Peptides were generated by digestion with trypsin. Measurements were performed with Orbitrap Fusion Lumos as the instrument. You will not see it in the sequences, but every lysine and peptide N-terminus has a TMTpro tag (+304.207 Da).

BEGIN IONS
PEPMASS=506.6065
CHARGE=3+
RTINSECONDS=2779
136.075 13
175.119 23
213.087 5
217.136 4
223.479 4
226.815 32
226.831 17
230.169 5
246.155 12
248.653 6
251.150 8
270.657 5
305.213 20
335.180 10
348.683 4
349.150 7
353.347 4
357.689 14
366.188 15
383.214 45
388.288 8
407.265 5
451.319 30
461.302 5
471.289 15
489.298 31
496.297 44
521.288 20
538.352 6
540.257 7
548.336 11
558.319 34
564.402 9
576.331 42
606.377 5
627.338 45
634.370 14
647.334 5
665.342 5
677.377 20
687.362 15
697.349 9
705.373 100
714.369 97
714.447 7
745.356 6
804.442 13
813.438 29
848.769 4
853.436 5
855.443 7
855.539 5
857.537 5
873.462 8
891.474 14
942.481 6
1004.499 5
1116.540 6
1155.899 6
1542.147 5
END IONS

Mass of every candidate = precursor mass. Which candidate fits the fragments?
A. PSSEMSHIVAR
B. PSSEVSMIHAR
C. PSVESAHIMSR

(B)
The counts of b and y ions that match are 8 for A, 16 for B and 6 for C.

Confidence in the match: 99%
Explained peaks: y1 (175.119) | y2 (246.155) | y4^2 (248.653) | internal IH (251.150) | whole tag (305.213) | y6-H2O^2 (348.683) | y6^2 (357.689) | y3-NH3 (366.188) | y3 (383.214) | a2 (461.302) | b2-H2O (471.289) | b2 (489.298) | y4 (496.297) | a3 (548.336) | b3-H2O (558.319) | b3 (576.331) | y5 (627.338) | a4 (677.377) | b4-H2O (687.362) | y6-NH3 (697.349) | b4 (705.373) | y6 (714.369) | b5 (804.442) | y7 (813.438) | b6-H2O (873.462) | b6 (891.474) | y8 (942.481) | b7-H2O (1004.499) | y10 (1116.540)